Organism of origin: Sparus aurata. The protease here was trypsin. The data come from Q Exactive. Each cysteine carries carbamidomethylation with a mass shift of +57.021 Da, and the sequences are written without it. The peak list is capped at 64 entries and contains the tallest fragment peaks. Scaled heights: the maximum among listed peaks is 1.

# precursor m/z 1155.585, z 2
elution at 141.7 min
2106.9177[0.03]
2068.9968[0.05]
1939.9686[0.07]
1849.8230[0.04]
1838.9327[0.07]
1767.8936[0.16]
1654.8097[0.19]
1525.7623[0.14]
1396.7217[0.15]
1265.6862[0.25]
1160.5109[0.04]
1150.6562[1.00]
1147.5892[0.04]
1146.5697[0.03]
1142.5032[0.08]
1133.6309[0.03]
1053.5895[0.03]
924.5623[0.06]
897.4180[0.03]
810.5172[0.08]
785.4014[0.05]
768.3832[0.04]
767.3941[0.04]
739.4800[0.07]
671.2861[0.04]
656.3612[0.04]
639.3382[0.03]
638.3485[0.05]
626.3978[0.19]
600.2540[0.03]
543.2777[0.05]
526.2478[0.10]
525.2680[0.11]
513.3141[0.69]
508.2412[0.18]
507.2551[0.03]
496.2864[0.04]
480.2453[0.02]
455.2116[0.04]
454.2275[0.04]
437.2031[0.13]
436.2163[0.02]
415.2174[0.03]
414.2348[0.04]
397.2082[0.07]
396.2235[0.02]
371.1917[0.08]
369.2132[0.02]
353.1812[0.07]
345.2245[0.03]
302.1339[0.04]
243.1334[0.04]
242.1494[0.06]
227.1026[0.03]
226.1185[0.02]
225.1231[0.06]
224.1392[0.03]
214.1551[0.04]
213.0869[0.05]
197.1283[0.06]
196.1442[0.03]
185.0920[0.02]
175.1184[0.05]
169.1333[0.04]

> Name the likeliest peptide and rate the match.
{"QLETALEEMDPENALLPAGLR": "99%"}

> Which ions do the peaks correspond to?
y1 (175.1184), int DP-CO (185.0920), int DP (213.0869), a2 (214.1551), b2-H2O (224.1392), b2-NH3 (225.1231), int PAG (226.1185), int PE (227.1026), b2 (242.1494), int LE (243.1334), int ETA (302.1339), y3 (345.2245), b3-H2O (353.1812), b3 (371.1917), int LETA (415.2174), b4-H2O (454.2275), b4-NH3 (455.2116), y5-NH3 (496.2864), y5 (513.3141), b5-H2O (525.2680), b5-NH3 (526.2478), b5 (543.2777), y6 (626.3978), b6-H2O (638.3485), b6-NH3 (639.3382), b6 (656.3612), y7 (739.4800), b7-H2O (767.3941), b7-NH3 (768.3832), b7 (785.4014), y8 (810.5172), b8-NH3 (897.4180), y9 (924.5623), y11-NH3 (1133.6309), b10-H2O (1142.5032), p-H2O^2 (1146.5697), y11 (1150.6562), b10 (1160.5109), y12 (1265.6862), y13 (1396.7217), y14 (1525.7623), y15 (1654.8097), y16 (1767.8936), y17 (1838.9327), y18 (1939.9686), y19 (2068.9968)

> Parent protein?
Tropomodulin 2 (TMOD3, A0A671XXZ7), residues 31 to 51.

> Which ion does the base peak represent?
m/z 1150.6562 represents y11, namely the last 11 residues (PENALLPAGLR), charge 1+.

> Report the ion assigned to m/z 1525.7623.
At m/z 1525.7623: y14, corresponding to the last 14 residues (EMDPENALLPAGLR), charge 1+.